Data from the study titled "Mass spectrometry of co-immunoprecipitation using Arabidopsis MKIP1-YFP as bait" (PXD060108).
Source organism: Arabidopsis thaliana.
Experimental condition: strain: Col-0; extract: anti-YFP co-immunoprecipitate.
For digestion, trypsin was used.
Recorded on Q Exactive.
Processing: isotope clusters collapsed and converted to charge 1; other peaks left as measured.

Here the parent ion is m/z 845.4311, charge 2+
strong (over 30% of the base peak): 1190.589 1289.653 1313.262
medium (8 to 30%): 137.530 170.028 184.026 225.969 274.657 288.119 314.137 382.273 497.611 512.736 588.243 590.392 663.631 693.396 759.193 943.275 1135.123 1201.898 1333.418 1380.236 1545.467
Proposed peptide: ESAIVDLEETVESLR [tentative, 60%]
Precursor neutral mass: 1688.848 Da
Fragment annotation: b_3 = 288.12, y_10 = 1190.59, y_11 = 1289.65